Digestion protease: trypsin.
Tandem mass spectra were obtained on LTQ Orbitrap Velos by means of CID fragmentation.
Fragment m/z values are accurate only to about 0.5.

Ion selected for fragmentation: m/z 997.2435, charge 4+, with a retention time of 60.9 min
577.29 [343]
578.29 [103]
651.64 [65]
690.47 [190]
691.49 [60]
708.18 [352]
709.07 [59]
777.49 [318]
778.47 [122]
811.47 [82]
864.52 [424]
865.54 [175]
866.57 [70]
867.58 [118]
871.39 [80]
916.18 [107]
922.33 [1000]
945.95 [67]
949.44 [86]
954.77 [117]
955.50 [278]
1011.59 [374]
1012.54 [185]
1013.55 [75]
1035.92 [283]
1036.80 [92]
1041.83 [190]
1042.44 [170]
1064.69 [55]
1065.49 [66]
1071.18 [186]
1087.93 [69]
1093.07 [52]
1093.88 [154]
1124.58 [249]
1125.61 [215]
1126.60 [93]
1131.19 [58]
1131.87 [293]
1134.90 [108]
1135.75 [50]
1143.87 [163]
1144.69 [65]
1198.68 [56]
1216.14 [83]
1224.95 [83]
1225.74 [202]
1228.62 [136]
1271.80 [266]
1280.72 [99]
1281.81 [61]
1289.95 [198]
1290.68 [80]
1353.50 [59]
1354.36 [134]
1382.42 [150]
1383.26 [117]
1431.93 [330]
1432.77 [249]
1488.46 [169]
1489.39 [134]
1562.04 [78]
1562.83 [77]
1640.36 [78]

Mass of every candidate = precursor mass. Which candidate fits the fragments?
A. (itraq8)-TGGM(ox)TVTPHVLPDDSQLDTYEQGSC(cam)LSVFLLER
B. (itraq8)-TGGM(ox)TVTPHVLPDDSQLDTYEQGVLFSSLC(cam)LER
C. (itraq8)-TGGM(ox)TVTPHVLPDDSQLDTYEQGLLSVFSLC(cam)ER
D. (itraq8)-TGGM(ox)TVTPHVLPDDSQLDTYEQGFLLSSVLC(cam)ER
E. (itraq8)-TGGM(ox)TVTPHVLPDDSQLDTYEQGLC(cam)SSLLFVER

Answer: B
Count the b and y ions that match: 14 for A, 22 for B, 15 for C, 14 for D and 14 for E.

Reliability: 99%
Fragment ions: 577.29 y4, 690.47 y5 +L, 777.49 y6 +S, 864.52 y7 +S, 1011.59 y8 +F, 1124.58 y9 +L, 1280.72 y11 +GV, 867.58 b6, 1065.49 b8 +TP, 651.64 b10++ +HV, 708.18 b11++ +L, 1035.92 b17++, 1093.07 b18++ +D, 1143.87 b19++ +T, 1289.95 b21++ +YE, 1382.42 b23++ +QG, 1431.93 b24++ +V, 1488.46 b25++ +L, 1562.04 b26++ +F, 1216.14 b20-H2O++, 578.29 y4 iso1, 691.49 y5 iso1, 778.47 y6 iso1, 865.54 y7 iso1, 1012.54 y8 iso1, 1125.61 y9 iso1, 1281.81 y11 iso1